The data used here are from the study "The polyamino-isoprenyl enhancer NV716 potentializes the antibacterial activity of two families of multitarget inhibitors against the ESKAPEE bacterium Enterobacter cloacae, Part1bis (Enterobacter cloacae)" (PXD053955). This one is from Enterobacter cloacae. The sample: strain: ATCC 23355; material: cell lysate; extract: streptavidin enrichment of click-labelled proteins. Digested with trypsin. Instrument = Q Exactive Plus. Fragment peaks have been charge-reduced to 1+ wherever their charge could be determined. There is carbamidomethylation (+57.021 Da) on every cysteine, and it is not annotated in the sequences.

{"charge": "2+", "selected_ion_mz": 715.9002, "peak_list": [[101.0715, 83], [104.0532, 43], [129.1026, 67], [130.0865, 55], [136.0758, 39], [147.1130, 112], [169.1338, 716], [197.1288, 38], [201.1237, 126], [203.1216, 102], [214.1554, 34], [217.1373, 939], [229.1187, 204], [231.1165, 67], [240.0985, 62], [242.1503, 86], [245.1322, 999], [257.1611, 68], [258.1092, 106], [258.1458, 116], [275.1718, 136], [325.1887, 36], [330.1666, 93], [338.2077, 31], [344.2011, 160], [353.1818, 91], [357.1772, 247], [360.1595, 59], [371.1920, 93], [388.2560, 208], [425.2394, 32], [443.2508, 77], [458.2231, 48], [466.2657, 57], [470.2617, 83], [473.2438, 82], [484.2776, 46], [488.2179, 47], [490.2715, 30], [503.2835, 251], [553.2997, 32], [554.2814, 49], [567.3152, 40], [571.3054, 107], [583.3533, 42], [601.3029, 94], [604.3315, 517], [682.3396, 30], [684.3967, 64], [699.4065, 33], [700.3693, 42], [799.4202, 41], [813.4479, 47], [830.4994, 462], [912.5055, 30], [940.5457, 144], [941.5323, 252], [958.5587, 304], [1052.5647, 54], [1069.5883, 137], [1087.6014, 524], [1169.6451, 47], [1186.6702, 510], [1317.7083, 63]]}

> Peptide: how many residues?
Its length is 12 residues.

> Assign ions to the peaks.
{"147.1130": "y1", "275.1718": "y2", "388.2560": "y3", "503.2835": "y4", "604.3315": "y5", "830.4994": "y7", "958.5587": "y8", "1087.6014": "y9", "1186.6702": "y10", "1317.7083": "y11", "245.1322": "b2", "344.2011": "b3", "473.2438": "b4", "601.3029": "b5", "129.1026": "y1-H2O", "130.0865": "y1-NH3", "257.1611": "y2-H2O", "258.1458": "y2-NH3", "699.4065": "y6-H2O", "940.5457": "y8-H2O", "941.5323": "y8-NH3", "1069.5883": "y9-H2O", "1169.6451": "y10-NH3", "217.1373": "a2", "201.1237": "int VE-CO", "203.1216": "int MV-CO", "214.1554": "int QI-CO", "229.1187": "int VE", "231.1165": "int MV", "240.0985": "int EQ-H2O", "242.1503": "int QI", "258.1092": "int EQ", "330.1666": "int LTD", "353.1818": "int EQI-H2O", "357.1772": "int VEQ", "360.1595": "int MVE", "371.1920": "int EQI", "443.2508": "int ILTD", "458.2231": "int TDLQ", "470.2617": "int VEQI", "484.2776": "int EQIL", "488.2179": "int MVEQ", "101.0715": "immonium Q", "104.0532": "immonium M"}

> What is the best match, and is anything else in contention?
LMVEQILTDLQK
Confidence in the match: 99%

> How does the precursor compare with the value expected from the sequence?
That is an error of +0.6 ppm, since the calculated m/z is 715.8998.